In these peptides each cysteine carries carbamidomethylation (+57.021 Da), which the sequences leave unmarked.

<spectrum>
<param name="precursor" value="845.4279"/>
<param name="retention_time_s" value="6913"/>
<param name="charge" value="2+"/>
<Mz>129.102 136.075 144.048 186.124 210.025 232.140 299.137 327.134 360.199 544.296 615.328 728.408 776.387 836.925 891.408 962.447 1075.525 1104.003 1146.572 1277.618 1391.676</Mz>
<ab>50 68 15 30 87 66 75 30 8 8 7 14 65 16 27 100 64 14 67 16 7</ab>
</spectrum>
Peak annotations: 232.140 is y2 +GR | 776.387 is y8 | 891.408 is y9 +D | 962.447 is y10 +A | 1075.525 is y11 +I | 1146.572 is y12 +A | 1277.618 is y13 +M | 1391.676 is y14 +N | 186.124 is b2 +GK | 544.296 is b5 +LNM | 615.328 is b6 +A | 728.408 is b7 +I | 836.925 is precursor-NH3^2+
Possible peptides: {"GKLNMAIADGSVSVDGR": "probable"}
Modified residues: none | Chemical formula: C69H120N22O25S | Precursor error: -6.1 ppm | Explained intensity: 58% | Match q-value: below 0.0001 | Organism: Pseudomonas putida | Residues the ladder does not order: G1-K2, G10-D15, G16-R17

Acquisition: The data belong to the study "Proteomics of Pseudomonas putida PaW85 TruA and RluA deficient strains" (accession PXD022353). Sample: Pseudomonas putida KT2440. Recorded for this sample: strain: PaW85 (KT2440 isogenic); material: whole cells; genotype: wild type; medium: M9 glucose + casamino acids; time: mid-log phase. Enzymatic digestion was performed using trypsin. Run on LTQ Orbitrap XL.